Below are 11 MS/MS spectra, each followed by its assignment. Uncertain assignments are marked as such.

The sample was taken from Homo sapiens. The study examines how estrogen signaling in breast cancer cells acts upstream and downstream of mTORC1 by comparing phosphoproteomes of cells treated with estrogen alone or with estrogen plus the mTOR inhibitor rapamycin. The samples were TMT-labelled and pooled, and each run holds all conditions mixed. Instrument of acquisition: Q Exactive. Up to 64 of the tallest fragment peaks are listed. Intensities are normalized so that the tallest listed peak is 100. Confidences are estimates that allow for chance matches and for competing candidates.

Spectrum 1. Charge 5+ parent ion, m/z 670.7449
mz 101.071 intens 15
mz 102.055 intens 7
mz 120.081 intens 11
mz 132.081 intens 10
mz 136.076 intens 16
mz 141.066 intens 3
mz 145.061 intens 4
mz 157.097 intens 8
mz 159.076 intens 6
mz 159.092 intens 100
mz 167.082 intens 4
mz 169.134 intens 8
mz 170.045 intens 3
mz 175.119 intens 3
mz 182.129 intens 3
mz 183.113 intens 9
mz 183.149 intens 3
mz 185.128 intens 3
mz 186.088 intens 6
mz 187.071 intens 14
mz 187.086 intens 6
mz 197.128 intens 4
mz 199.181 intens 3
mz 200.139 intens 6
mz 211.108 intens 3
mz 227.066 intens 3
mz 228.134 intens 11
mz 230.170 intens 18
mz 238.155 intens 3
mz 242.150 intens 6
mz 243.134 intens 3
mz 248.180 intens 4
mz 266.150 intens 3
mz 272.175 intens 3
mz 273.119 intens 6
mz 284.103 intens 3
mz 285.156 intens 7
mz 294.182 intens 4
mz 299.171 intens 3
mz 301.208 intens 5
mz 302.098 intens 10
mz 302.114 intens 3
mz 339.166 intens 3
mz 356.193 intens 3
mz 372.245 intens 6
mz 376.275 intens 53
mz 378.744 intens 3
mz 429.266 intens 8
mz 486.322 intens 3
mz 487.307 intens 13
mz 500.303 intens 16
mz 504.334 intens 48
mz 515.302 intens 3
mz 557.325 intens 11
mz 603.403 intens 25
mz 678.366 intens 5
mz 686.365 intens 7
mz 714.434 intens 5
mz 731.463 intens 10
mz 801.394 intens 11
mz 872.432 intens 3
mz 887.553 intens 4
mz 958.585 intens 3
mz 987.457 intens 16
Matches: unassigned

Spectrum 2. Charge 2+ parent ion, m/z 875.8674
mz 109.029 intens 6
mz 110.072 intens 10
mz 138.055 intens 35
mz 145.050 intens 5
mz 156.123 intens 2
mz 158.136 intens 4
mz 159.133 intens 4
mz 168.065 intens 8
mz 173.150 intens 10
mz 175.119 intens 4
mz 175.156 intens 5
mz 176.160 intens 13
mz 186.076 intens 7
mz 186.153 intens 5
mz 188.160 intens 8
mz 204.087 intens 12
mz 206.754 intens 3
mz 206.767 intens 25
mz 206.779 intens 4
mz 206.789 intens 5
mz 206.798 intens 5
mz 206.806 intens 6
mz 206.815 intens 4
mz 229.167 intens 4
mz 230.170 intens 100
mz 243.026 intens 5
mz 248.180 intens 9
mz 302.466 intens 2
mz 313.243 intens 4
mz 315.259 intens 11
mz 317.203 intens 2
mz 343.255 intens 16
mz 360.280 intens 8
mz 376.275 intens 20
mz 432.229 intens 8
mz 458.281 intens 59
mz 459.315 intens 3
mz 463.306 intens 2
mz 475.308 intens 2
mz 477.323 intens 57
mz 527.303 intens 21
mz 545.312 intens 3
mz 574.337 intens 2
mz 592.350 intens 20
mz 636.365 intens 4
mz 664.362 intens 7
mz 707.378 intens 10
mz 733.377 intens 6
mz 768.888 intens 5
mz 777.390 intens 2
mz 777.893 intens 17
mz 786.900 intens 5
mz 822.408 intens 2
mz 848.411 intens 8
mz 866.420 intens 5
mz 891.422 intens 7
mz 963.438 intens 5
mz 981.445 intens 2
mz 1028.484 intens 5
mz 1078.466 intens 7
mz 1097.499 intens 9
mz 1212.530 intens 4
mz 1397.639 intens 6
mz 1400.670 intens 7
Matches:
- [TMT6plex]-LDS[Phospho]HS[Phospho]DDDTK[TMT6plex] (0.99)
What each peak is: 230.17 -> tag ion; 458.28 -> b2; 477.32 -> y2; 527.30 -> b3-H3PO4; 376.28 -> y1; 592.35 -> y3; 343.26 -> b1; 315.26 -> a1; 707.38 -> y4; 110.07 -> imm H; 891.42 -> y6-H3PO4; 664.36 -> b4-H3PO4; 1028.48 -> y7-H3PO4; 459.32 -> y2-H2O; 822.41 -> y5; 574.34 -> y3-H2O

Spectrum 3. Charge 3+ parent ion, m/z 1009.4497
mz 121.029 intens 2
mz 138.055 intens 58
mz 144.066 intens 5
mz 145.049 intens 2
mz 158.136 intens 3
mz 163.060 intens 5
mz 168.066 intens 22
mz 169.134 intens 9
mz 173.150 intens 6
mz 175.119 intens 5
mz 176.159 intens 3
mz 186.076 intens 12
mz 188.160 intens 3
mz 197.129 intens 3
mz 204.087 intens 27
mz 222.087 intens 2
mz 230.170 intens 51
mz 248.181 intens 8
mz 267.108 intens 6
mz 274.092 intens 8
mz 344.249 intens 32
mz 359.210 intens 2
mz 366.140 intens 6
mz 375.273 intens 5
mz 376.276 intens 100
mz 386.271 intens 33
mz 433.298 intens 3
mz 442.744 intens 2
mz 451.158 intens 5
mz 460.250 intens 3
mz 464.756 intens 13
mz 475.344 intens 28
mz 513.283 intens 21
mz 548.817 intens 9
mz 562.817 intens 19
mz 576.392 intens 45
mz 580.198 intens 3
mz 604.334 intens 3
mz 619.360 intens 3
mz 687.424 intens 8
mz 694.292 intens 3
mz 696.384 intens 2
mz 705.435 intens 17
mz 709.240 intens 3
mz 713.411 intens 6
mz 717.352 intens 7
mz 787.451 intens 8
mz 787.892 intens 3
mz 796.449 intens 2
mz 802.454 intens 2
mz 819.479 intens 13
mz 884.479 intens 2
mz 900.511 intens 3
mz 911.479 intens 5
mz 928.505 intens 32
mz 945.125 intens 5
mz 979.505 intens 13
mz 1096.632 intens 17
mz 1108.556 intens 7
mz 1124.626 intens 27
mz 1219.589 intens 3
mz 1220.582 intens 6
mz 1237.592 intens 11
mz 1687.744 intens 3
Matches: unknown

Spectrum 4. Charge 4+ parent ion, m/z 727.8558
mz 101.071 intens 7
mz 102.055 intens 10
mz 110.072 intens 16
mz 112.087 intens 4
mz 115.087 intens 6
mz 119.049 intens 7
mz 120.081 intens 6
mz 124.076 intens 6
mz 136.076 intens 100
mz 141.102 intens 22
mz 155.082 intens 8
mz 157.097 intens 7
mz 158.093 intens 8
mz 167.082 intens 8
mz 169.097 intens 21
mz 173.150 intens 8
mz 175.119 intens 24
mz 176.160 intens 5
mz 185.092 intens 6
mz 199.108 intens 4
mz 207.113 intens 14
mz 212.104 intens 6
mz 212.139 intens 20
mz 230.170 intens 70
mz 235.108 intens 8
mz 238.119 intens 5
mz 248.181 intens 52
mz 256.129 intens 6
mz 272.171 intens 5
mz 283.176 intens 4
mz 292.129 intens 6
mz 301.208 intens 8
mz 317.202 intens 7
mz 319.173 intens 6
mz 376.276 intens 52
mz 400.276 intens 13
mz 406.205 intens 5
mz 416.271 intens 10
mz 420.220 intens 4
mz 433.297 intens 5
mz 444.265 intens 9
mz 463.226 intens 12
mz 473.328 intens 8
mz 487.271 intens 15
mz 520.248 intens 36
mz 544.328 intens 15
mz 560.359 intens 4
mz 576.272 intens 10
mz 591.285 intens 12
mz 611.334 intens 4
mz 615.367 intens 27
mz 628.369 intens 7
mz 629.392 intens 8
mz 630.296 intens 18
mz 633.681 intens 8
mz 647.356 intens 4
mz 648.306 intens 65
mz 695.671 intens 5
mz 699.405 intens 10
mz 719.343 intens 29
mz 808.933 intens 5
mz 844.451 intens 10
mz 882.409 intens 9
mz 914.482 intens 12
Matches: not identified

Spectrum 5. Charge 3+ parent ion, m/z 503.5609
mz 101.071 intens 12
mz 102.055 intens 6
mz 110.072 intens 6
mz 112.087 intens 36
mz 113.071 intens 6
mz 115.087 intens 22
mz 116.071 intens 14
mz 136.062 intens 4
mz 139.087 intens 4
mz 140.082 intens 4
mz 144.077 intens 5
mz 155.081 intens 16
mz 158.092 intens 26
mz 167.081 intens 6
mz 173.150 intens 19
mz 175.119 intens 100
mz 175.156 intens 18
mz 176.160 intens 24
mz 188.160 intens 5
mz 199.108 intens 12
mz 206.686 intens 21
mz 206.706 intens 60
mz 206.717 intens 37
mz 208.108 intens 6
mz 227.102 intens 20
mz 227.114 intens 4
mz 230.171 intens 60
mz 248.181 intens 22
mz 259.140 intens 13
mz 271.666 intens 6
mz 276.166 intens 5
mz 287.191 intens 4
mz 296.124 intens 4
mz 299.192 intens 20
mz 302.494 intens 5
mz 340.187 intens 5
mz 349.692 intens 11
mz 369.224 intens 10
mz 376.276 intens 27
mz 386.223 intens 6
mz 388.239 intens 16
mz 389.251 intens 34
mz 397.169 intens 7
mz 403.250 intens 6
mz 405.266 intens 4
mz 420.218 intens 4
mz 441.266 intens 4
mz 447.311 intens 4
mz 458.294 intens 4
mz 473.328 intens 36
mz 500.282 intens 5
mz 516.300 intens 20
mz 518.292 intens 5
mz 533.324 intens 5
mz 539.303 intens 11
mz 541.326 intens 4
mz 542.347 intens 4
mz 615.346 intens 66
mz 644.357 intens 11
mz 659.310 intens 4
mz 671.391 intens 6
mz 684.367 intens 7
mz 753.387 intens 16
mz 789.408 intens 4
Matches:
- [TMT6plex]-S[Phospho]SRSS[Phospho]PELTR (0.60)
- [TMT6plex]-SS[Phospho]RSS[Phospho]PELTR (0.20)
- [TMT6plex]-S[Phospho]SRS[Phospho]SPELTR (0.10)
What each peak is, taking the likeliest candidate: 175.12 -> y1; 615.35 -> y5; 230.17 -> tag ion; 112.09 -> imm R-NH3; 389.25 -> y3; 158.09 -> y1-NH3; 259.14 -> y2-NH3; 397.17 -> b1; 684.37 -> y6-H3PO4; 271.67 -> b3-H3PO4²⁺; 102.06 -> imm E; 386.22 -> b2-H3PO4; 500.28 -> y4-H2O; 340.19 -> int(PEL); 276.17 -> y2; 518.29 -> y4

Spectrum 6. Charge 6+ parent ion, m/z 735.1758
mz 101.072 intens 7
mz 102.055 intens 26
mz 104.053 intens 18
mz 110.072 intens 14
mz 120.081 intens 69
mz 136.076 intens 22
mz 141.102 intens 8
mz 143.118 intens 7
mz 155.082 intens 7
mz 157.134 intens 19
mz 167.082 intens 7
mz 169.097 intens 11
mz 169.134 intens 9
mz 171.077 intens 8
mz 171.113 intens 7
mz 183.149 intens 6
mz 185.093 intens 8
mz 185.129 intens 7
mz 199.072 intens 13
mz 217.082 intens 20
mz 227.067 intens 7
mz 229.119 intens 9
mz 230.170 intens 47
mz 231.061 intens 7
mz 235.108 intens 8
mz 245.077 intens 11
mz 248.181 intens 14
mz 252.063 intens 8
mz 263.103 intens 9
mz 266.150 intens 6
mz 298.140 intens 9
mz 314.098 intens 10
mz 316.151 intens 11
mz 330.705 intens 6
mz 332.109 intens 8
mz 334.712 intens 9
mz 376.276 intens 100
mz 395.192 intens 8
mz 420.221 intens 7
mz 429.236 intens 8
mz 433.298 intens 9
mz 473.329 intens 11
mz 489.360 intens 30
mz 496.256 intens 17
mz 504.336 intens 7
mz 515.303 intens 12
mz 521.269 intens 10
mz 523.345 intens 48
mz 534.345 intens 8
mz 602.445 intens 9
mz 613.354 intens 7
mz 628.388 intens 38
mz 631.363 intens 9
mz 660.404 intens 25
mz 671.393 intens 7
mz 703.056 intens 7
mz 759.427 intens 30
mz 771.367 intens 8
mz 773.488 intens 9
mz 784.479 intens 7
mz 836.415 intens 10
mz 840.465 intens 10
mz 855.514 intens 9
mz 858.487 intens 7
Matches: unknown

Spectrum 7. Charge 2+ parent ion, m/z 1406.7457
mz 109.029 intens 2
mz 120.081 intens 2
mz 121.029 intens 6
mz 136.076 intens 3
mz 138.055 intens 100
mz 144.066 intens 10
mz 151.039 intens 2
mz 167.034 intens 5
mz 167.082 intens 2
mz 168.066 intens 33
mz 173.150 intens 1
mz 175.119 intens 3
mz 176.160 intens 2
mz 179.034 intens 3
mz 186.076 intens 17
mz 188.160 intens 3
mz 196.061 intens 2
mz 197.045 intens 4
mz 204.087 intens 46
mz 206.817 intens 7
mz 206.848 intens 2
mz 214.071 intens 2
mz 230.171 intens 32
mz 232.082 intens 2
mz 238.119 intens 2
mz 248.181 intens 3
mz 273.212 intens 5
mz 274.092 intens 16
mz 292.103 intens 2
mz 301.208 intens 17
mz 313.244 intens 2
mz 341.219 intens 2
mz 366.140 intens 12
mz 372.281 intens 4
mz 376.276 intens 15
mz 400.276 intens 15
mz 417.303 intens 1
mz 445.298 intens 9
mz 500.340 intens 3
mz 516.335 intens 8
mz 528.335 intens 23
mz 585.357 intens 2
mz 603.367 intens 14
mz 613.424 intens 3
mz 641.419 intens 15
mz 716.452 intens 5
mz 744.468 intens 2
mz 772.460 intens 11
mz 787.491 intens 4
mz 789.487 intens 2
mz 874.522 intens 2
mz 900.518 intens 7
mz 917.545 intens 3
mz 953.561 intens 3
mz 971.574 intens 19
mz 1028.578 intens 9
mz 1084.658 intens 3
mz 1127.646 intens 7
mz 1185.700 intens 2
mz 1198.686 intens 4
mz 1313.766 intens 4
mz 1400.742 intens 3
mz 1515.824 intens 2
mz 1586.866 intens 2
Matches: none found

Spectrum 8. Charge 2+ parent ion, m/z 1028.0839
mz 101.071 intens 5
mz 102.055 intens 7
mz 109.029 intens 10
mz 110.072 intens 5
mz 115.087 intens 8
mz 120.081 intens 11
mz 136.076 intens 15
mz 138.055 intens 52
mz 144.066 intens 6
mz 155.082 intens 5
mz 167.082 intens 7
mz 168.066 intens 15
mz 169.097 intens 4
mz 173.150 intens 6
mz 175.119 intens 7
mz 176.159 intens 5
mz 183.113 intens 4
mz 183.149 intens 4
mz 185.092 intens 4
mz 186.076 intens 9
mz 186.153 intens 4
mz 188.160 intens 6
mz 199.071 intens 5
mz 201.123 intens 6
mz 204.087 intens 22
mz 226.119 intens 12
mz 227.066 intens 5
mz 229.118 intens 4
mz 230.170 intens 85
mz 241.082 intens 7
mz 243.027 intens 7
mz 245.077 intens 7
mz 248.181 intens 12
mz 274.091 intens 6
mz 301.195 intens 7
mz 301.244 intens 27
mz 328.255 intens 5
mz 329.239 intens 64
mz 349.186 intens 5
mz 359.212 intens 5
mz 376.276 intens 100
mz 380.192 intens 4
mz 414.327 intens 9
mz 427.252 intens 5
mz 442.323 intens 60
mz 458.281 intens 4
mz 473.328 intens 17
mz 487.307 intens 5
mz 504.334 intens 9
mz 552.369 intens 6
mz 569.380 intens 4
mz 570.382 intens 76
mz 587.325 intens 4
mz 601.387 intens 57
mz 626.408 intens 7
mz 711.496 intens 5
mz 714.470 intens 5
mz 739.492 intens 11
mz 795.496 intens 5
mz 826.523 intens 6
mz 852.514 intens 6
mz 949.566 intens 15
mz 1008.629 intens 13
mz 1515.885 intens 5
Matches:
- [TMT6plex]-VLPSISLS[Phospho]PGPQPPK[TMT6plex] (0.95)
What each peak is: 376.28 -> y1; 230.17 -> tag ion; 570.38 -> y3; 329.24 -> b1; 442.32 -> b2; 301.24 -> a1; 473.33 -> y2; 949.57 -> y7; 1008.63 -> b8-H3PO4; 226.12 -> int(PQ); 739.49 -> b5; 414.33 -> a2; 167.08 -> int(PS-H2O); 626.41 -> b4; 852.51 -> y6; 552.37 -> y3-H2O; 826.52 -> b6; 201.12 -> int(SI); 795.50 -> y5; 711.50 -> a5; 101.07 -> imm Q; 1515.89 -> y13-H3PO4; 155.08 -> int(PG); 185.09 -> int(PS); 183.11 -> int(SI-H2O); 380.19 -> int(PGPQ)

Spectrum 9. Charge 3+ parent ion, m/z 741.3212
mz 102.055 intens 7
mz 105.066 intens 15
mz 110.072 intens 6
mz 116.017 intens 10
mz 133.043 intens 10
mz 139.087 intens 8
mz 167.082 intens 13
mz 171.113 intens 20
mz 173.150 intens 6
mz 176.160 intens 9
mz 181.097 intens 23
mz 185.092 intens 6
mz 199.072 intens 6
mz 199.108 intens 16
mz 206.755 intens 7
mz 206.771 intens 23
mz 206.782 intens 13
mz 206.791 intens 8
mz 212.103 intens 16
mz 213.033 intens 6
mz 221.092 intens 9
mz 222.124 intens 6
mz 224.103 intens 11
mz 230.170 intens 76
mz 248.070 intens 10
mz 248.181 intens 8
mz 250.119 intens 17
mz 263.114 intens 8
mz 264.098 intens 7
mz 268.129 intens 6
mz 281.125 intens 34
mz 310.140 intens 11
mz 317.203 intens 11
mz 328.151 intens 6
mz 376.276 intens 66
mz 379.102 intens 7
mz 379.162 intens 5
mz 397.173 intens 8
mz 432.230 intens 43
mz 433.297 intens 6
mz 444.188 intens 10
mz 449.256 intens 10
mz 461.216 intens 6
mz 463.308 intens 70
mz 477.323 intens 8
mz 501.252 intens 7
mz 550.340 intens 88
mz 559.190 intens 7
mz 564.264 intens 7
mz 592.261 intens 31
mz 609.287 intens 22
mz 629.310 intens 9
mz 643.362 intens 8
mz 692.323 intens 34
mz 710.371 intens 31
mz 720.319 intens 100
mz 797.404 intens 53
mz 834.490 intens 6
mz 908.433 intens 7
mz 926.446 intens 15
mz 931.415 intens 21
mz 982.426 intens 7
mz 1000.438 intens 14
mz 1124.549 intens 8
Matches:
- [TMT6plex]-SDC[Carbamidomethyl]QPNS[Phospho]PTESC[Carbamidomethyl]SSK[TMT6plex] (0.99)
What each peak is: 720.32 -> b4; 550.34 -> y3; 230.17 -> tag ion; 463.31 -> y2; 376.28 -> y1; 797.40 -> y5; 432.23 -> b2; 692.32 -> a4; 710.37 -> y4; 592.26 -> b3; 181.10 -> int(PT-H2O); 931.42 -> b6; 171.11 -> int(PT-CO); 212.10 -> int(PN); 199.11 -> int(PT); 926.45 -> y6; 1000.44 -> b7-H3PO4; 310.14 -> int(PTE-H2O); 317.20 -> b1; 133.04 -> imm C(cam); 248.07 -> int(SC[Carbamidomethyl]); 1124.55 -> y8; 379.10 -> int(PNS[Phospho]); 102.06 -> imm E; 564.26 -> a3; 908.43 -> y6-H2O; 328.15 -> int(PTE)

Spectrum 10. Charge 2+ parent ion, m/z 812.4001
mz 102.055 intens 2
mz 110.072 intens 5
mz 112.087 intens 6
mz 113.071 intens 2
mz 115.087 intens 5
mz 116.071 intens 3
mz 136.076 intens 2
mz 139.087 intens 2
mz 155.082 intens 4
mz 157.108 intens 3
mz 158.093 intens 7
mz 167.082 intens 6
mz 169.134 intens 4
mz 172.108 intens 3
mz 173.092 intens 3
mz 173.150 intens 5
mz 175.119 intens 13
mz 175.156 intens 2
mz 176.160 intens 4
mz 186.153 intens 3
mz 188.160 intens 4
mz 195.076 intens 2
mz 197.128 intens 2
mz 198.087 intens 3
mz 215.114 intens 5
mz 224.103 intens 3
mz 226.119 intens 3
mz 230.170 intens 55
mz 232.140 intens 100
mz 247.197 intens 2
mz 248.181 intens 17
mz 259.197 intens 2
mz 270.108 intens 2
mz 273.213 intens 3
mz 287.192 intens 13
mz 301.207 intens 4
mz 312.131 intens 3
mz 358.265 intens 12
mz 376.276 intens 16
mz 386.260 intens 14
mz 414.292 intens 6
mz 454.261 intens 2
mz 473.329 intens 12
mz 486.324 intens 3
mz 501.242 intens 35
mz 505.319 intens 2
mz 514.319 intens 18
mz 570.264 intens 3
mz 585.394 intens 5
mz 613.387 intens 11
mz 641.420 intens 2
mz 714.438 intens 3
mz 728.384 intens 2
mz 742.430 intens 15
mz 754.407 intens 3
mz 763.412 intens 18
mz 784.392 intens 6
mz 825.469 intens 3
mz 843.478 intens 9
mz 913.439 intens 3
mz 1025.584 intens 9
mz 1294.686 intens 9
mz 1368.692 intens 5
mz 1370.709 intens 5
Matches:
- [TMT6plex]-GVQVETIS[Phospho]PGDGR (0.99)
What each peak is: 232.14 -> y2; 230.17 -> tag ion; 501.24 -> y5; 514.32 -> b3; 763.41 -> precursor-H3PO4²⁺; 742.43 -> b5; 386.26 -> b2; 175.12 -> y1; 287.19 -> b1; 358.27 -> a2; 613.39 -> b4; 1025.58 -> b8-H3PO4; 1294.69 -> b11-H3PO4; 843.48 -> b6; 158.09 -> y1-NH3; 112.09 -> imm R-NH3; 784.39 -> y8-H3PO4; 215.11 -> y2-NH3; 585.39 -> a4; 155.08 -> int(PG); 825.47 -> b6-H2O; 157.11 -> y1-H2O; 570.26 -> y6-H3PO4; 714.44 -> a5; 913.44 -> y9-H3PO4; 486.32 -> a3; 102.06 -> imm E; 259.20 -> a1; 270.11 -> int(PGD)

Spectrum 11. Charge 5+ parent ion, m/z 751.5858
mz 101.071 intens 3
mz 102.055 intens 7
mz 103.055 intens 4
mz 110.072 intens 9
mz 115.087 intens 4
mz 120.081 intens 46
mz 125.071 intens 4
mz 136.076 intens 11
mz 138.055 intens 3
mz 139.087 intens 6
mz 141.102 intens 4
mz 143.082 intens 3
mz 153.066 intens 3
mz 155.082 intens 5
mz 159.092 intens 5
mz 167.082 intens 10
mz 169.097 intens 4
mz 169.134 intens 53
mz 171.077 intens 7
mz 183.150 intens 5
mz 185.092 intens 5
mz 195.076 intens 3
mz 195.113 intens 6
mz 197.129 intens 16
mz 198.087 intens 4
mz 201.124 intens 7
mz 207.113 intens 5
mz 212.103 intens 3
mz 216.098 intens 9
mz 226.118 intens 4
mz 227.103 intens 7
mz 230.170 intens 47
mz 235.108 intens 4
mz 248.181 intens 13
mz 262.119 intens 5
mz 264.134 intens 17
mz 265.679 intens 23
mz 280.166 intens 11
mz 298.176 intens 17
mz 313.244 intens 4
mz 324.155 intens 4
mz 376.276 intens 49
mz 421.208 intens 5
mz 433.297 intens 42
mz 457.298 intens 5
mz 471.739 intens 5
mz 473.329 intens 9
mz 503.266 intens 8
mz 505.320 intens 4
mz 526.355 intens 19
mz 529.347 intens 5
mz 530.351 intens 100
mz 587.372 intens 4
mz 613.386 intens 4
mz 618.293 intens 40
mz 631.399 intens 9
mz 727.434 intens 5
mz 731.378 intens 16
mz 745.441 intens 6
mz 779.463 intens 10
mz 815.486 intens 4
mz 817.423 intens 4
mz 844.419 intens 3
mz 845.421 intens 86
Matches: no confident match